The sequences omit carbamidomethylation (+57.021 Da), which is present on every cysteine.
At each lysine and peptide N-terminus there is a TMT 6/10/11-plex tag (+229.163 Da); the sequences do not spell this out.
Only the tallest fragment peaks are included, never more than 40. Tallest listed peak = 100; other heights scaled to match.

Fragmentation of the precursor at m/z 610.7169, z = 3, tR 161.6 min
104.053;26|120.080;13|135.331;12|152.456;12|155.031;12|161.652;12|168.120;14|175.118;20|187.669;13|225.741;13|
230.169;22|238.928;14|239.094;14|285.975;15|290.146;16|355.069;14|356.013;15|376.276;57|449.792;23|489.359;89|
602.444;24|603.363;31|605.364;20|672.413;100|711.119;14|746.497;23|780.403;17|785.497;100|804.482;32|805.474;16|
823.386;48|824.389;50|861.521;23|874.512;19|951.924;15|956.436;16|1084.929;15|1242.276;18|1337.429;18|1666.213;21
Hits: {"TLLDILADGSILK": "confident, 99%"}
Modified residues: only the fixed ones
Error: +0.5 ppm
Share of listed intensity explained: 42%
Backbone bonds with an ion: 7 of 12
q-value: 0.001
From protein: 3'-5' exonuclease domain-containing protein (EXD2, A0ABI8AFJ6)
Protein's organism: Felis catus
Order not shown by the fragments: T1-D4, L6-A7, G9-S10
Assignments:
785.497	b5
672.413	b4
489.359	y2
376.276	y1
602.444	y3
746.497	y5
861.521	y6
230.169	intact tag

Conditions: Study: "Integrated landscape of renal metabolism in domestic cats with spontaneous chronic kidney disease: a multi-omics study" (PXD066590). Organism of origin: Felis catus. The sample: material: kidney medulla. The proteins underwent trypsin digestion. Spectra from Orbitrap Fusion Lumos.